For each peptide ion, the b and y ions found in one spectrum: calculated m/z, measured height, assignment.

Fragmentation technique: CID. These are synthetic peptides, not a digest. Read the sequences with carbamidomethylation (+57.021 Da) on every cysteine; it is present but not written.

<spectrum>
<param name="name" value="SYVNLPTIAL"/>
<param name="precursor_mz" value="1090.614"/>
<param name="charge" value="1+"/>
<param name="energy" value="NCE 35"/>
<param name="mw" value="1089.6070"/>
<mz>417.271 464.214 514.324 577.298 627.408 674.351 741.451 775.398 840.519 888.483 959.520 1003.582</mz>
<intensity>1 1 40 8 5 1 4 6 3 100 63 1</intensity>
<ann>"y4" "b4" "y5" "b5" "y6" "b6" "y7" "b7" "y8" "b8" "b9" "y9"</ann>
</spectrum>

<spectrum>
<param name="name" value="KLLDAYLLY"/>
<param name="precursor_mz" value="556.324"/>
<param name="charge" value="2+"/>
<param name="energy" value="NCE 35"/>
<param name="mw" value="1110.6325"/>
<mz>182.081 242.186 295.165 352.703 355.270 408.249 409.245 465.787 470.297 541.334 571.313 642.350 704.398 757.377 817.482 870.461 930.566 983.545</mz>
<intensity>21 1 15 1 4 5 3 24 2 7 5 1 10 2 40 1 100 1</intensity>
<ann>"y1" "b2" "y2" "b6^2+" "b3" "y3" "b7^2+" "b8^2+" "b4" "b5" "y4" "y5" "b6" "y6" "b7" "y7" "b8" "y8"</ann>
</spectrum>

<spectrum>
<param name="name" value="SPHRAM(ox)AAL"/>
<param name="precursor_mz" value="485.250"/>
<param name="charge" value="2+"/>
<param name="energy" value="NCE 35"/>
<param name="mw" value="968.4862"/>
<mz>185.092 203.139 239.630 274.176 275.148 322.151 348.666 384.185 393.208 419.703 421.212 441.734 478.252 492.249 549.289 648.350 696.325 767.362 785.409 838.399 882.461</mz>
<intensity>1 1 1 1 1 1 2 11 100 34 1 3 1 1 1 2 2 1 3 1 1</intensity>
<ann>"b2" "y2" "b4^2+" "y3" "b5^2+" "b3" "b6^2+" "b7^2+" "y7^2+" "b8^2+" "y4" "y8^2+" "b4" "y5" "b5" "y6" "b6" "b7" "y7" "b8" "y8"</ann>
</spectrum>

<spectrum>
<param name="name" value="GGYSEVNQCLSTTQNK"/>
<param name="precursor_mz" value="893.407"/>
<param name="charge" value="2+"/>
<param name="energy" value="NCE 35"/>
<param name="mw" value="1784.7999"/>
<mz>261.156 278.114 365.146 389.214 476.232 490.262 494.188 540.261 591.310 593.257 597.283 646.817 678.342 707.299 711.338 754.854 791.426 835.358 836.386 951.456 995.389 1079.515 1108.473 1193.558 1195.505 1292.626 1296.552 1397.600 1421.669 1525.659 1671.764</mz>
<intensity>2 1 4 7 10 34 10 1 44 17 4 2 96 5 2 19 31 20 12 67 8 27 35 100 18 33 13 9 5 11 1</intensity>
<ann>"y2" "b3" "b4" "y3" "y8^2+" "y4" "b5" "y9^2+" "y5" "b6" "y10^2+" "y11^2+" "y6" "b7" "y12^2+" "y13^2+" "y7" "b8" "y14^2+" "y8" "b9" "y9" "b10" "y10" "b11" "y11" "b12" "b13" "y12" "b14" "y14"</ann>
</spectrum>

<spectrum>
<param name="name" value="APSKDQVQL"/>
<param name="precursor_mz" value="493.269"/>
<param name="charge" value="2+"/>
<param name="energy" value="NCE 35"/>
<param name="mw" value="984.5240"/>
<mz>169.097 192.616 250.129 256.129 260.160 314.158 359.229 363.693 365.708 384.224 427.722 457.751 487.287 499.251 602.314 627.310 726.378 730.409 817.441 854.437 914.494</mz>
<intensity>6 1 1 2 17 2 4 9 1 9 100 63 1 3 2 10 53 3 21 9 1</intensity>
<ann>"b2" "b4^2+" "b5^2+" "b3" "y2" "b6^2+" "y3" "b7^2+" "y6^2+" "b4" "b8^2+" "y8^2+" "y4" "b5" "y5" "b6" "b7" "y6" "y7" "b8" "y8"</ann>
</spectrum>

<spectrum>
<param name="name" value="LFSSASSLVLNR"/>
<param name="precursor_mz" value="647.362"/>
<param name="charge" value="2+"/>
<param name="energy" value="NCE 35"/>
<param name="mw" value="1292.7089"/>
<mz>261.160 289.162 348.192 351.219 402.246 430.253 435.224 501.314 506.261 517.285 590.820 593.293 614.398 680.325 701.430 788.462 793.409 859.500 892.477 946.532 1005.562 1033.564 1119.604 1180.632</mz>
<intensity>22 22 11 3 49 6 10 50 25 42 51 41 80 10 44 100 8 33 24 31 20 85 22 3</intensity>
<ann>"b2" "y2" "b3" "y6^2+" "y3" "y8^2+" "b4" "y4" "b5" "y10^2+" "y11^2+" "b6" "y5" "b7" "y6" "y7" "b8" "y8" "b9" "y9" "b10" "y10" "b11" "y11"</ann>
</spectrum>

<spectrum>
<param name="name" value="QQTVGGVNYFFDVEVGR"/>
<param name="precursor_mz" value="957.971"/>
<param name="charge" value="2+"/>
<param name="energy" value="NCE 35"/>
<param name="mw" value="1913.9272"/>
<mz>331.209 358.172 457.241 460.251 514.262 559.320 566.277 571.283 623.299 670.352 674.347 701.344 729.854 779.388 784.395 821.415 829.912 947.458 968.484 1094.526 1131.547 1241.595 1245.590 1344.658 1356.622 1401.680 1455.690 1458.701 1557.770 1584.733 1658.817 1683.801 1740.823 1786.876</mz>
<intensity>12 2 4 33 2 32 1 1 2 8 39 1 7 14 5 53 14 3 55 6 37 5 100 16 9 26 11 99 14 4 22 7 1 1</intensity>
<ann>"y3" "b3" "b4" "y4" "b5" "y5" "y9^2+" "b6" "y10^2+" "b7" "y6" "y12^2+" "y13^2+" "y14^2+" "b8" "y7" "y15^2+" "b9" "y8" "b10" "y9" "b11" "y10" "y11" "b12" "y12" "b13" "y13" "y14" "b14" "y15" "b15" "b16" "y16"</ann>
</spectrum>

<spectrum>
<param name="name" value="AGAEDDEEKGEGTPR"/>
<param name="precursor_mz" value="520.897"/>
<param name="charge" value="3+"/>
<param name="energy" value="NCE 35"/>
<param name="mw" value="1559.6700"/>
<mz>175.119 187.113 200.103 272.172 280.145 308.656 329.146 372.704 373.219 430.241 437.225 444.173 473.193 501.704 501.746 559.199 559.260 559.283 566.225 594.736 616.773 645.260 681.294 688.242 693.786 716.813 744.400 745.324 817.285 873.442 945.380 1002.401 1002.485 1117.512 1131.444</mz>
<intensity>3 1 9 3 1 1 13 6 5 12 13 6 15 18 18 25 25 25 9 2 100 3 50 7 3 69 2 48 2 1 1 1 1 1 1</intensity>
<ann>"y1" "y3^2+" "b3" "y2" "y5^2+" "y6^2+" "b4" "y7^2+" "y3" "y4" "y8^2+" "b5" "b9^2+" "b10^2+" "y9^2+" "b6" "y10^2+" "y5" "b11^2+" "b12^2+" "y11^2+" "b13^2+" "y12^2+" "b7" "b14^2+" "y13^2+" "y7" "y14^2+" "b8" "y8" "b9" "b10" "y9" "y10" "b11"</ann>
</spectrum>

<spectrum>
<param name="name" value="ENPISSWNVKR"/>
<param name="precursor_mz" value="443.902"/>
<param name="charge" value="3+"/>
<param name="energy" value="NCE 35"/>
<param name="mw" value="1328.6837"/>
<mz>152.111 175.119 244.093 258.666 303.214 341.146 351.706 395.222 402.282 438.738 454.230 495.280 516.325 541.262 543.806 578.293 600.828 628.294 702.405 789.437 814.373 876.469 1086.605</mz>
<intensity>1 5 9 4 2 1 18 34 2 51 1 8 3 1 100 2 2 2 3 1 1 1 1</intensity>
<ann>"y2^2+" "y1" "b2" "y4^2+" "y2" "b3" "y5^2+" "y6^2+" "y3" "y7^2+" "b4" "y8^2+" "y4" "b5" "y9^2+" "b10^2+" "y10^2+" "b6" "y5" "y6" "b7" "y7" "y9"</ann>
</spectrum>

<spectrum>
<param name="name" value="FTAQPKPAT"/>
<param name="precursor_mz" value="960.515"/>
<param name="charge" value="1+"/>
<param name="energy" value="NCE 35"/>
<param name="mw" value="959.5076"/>
<mz>288.155 320.160 416.250 448.219 513.303 545.272 641.362 673.367 712.399 770.420 813.446 841.457</mz>
<intensity>17 2 3 30 100 8 5 24 15 6 6 48</intensity>
<ann>"y3" "b3" "y4" "b4" "y5" "b5" "y6" "b6" "y7" "b7" "y8" "b8"</ann>
</spectrum>

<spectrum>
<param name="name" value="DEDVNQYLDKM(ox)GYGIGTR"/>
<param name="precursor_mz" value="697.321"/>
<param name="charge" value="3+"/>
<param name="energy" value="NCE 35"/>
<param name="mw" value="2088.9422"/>
<mz>223.640 245.077 252.150 276.167 333.188 360.104 362.193 435.711 446.272 459.172 499.758 503.294 557.271 573.215 613.814 666.357 684.293 701.274 712.804 723.378 759.375 794.335 816.396 864.337 865.930 870.414 879.388 907.899 923.444 958.423 977.421 987.965 998.509 1092.448 1113.536 1220.543 1226.620 1367.578 1389.683 1587.663 1631.785</mz>
<intensity>1 10 1 1 10 16 1 1 5 8 11 40 17 2 12 10 15 1 4 19 10 23 70 3 26 8 6 1 100 2 4 1 1 3 1 3 1 1 1 1 1</intensity>
<ann>"y4^2+" "b2" "y5^2+" "y2" "y3" "b3" "y7^2+" "y8^2+" "y4" "b4" "y9^2+" "y5" "y10^2+" "b5" "y11^2+" "y6" "b11^2+" "b6" "b12^2+" "y7" "y13^2+" "b13^2+" "y14^2+" "b7" "y15^2+" "y8" "b15^2+" "b16^2+" "y16^2+" "b17^2+" "b8" "y17^2+" "y9" "b9" "y10" "b10" "y11" "b11" "y12" "b13" "y14"</ann>
</spectrum>

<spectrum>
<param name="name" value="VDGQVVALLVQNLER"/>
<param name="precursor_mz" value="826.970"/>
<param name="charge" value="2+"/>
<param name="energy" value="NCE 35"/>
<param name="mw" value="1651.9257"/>
<mz>272.124 304.162 400.183 417.246 436.253 492.795 499.251 528.314 531.289 598.320 627.382 659.347 669.357 691.412 719.922 758.416 777.436 782.441 871.500 895.525 984.584 994.593 1055.621 1122.652 1154.689 1236.695 1253.758 1349.779 1381.816 1438.838 1478.821</mz>
<intensity>1 6 13 4 4 1 24 1 26 19 1 49 11 1 2 69 2 24 70 32 52 17 100 12 63 3 17 6 1 1 4</intensity>
<ann>"b3" "y2" "b4" "y3" "y7^2+" "y8^2+" "b5" "y9^2+" "y4" "b6" "y11^2+" "y5" "b7" "y12^2+" "y13^2+" "y6" "y14^2+" "b8" "y7" "b9" "y8" "b10" "y9" "b11" "y10" "b12" "y11" "b13" "y12" "y13" "b14"</ann>
</spectrum>